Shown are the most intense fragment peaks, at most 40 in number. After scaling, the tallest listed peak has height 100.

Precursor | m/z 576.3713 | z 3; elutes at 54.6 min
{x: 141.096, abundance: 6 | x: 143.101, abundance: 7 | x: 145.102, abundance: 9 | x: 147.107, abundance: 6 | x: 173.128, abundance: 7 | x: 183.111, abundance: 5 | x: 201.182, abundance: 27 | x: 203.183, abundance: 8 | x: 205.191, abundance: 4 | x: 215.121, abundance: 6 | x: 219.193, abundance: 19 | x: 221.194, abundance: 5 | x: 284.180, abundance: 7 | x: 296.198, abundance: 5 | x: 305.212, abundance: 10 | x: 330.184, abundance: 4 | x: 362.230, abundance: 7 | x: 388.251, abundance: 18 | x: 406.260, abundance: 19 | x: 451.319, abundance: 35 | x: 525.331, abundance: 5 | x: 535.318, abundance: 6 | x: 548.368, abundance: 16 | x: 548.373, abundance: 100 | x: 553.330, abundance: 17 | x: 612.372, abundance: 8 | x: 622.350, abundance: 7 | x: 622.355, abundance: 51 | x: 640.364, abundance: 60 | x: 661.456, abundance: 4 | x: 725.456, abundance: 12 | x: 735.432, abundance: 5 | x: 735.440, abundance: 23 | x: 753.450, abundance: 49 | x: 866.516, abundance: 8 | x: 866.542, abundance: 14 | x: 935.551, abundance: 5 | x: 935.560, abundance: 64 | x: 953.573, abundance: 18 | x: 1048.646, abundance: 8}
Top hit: [+304.2054]-TFSLLSLLPK[+304.2054]
Match probability: 99%
Monoisotopic mass: 1726.0854 Da | Matched intensity: 55% | Bonds covered: 9 of 9 | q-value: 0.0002 | Order taken from the database: none
Fragment assignments: 451.319 (y1+); 548.373 (y2+); 661.456 (y3+); 406.260 (b1+); 553.330 (b2+); 640.364 (b3+); 753.450 (b4+); 866.542 (b5+); 953.573 (b6+); 535.318 (b2-H2O+); 622.350 (b3-H2O+); 735.432 (b4-H2O+); 935.551 (b6-H2O+); 1048.646 (b7-H2O+); 525.331 (a2+); 612.372 (a3+); 725.456 (a4+); 305.212 (intact tag)

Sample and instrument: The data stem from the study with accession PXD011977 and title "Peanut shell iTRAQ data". Sample: Arachis hypogaea. Sample conditions: run type: fraction series; material: shell; extract: high-pH reversed-phase peptide fraction; itraq channels: mixed treatment conditions. The peptides result from digestion with trypsin. Instrument of acquisition: TripleTOF 5600.